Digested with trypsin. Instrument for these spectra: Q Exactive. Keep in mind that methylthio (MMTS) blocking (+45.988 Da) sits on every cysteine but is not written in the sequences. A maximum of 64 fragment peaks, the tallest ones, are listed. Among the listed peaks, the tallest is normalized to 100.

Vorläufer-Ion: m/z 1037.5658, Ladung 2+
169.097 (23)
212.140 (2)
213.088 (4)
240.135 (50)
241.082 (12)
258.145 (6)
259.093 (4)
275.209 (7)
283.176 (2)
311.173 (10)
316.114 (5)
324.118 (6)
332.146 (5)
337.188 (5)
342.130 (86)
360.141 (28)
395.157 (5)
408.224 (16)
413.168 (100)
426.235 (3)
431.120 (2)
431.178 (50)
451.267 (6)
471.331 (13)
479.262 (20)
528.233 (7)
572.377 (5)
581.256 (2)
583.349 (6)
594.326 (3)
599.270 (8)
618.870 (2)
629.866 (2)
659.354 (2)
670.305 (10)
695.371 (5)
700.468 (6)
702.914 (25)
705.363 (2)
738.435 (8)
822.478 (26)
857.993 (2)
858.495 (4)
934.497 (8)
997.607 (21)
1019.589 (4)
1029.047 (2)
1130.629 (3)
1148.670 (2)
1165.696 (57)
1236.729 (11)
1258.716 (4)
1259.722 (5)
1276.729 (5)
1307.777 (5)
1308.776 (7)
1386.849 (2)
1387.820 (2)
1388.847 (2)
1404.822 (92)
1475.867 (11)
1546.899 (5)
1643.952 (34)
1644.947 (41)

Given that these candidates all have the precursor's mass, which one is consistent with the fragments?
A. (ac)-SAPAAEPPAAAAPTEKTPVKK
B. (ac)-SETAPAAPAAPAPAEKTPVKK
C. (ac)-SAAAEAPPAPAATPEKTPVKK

B

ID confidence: 0.99
Peak identities: 169.097 int AP; 240.135 int APA; 241.082 b2-H2O+; 258.145 int EK; 259.093 b2+; 275.209 y2+; 311.173 int APAA; 332.146 a3+; 337.188 int PAAP; 342.130 b3-H2O+; 360.141 b3+; 408.224 int PAAPA; 413.168 b4-H2O+; 426.235 int PAEK; 431.178 b4+; 471.331 y4+; 479.262 int PAAPAA; 528.233 b5+; 572.377 y5+; 581.256 b6-H2O+; 583.349 y11++; 594.326 int PAPAEK; 599.270 b6+; 618.870 y12++; 670.305 b7+; 700.468 y6+; 702.914 y14++; 738.435 y15++; 822.478 y17++; 857.993 y18++; 858.495 y18++ isotope; 997.607 y9+; 1029.047 parent-NH3++; 1148.670 y11-NH3+; 1165.696 y11+; 1236.729 y12+; 1307.777 y13+; 1308.776 y13+ isotope; 1404.822 y14+; 1475.867 y15+; 1546.899 y16+; 1643.952 y17+; 1644.947 y17+ isotope